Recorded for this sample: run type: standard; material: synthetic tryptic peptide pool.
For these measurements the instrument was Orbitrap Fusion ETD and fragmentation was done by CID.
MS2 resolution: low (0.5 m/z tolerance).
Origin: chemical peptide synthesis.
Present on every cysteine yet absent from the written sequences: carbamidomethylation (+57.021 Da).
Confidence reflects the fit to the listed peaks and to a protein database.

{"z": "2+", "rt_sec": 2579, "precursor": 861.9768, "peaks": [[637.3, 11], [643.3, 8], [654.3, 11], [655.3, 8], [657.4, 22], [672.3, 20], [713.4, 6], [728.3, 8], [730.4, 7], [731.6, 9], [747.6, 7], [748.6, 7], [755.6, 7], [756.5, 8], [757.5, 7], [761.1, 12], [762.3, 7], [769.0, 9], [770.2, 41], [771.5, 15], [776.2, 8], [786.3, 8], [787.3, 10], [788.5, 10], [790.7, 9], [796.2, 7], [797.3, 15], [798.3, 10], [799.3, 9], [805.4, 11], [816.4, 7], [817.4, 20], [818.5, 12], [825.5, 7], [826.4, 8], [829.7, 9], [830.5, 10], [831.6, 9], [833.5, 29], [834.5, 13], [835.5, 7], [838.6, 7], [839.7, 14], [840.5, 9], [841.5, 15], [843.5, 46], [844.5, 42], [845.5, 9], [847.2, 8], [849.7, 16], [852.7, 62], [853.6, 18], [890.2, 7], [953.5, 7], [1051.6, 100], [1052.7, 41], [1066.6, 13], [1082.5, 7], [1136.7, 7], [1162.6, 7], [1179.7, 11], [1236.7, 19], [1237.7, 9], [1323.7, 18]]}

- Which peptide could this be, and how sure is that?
  LASQSGQPLAIYYLAK
Chance of being right: 99%
Runners-up: -

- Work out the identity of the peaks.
  654.3 b7-18 | 657.4 y5 | 672.3 b7 | 770.2 y14^2 | 805.4 y15^2 | 841.5 y7 | 852.7 p-18^2 | 953.5 b10 | 1051.6 y9 | 1052.7 y9 13C | 1066.6 b11 | 1162.6 y10-17 | 1179.7 y10 | 1236.7 y11 | 1237.7 y11 13C | 1323.7 y12

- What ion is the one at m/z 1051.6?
  The peak at m/z 1051.6 belongs to y9, i.e. the last 9 residues (PLAIYYLAK), charge 1+.

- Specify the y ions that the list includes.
  y5, y7, y9, y10, y11, y12, y14 and y15.

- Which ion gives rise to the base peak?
  That peak, m/z 1051.6, is y9: the last 9 residues (PLAIYYLAK), charge 1+.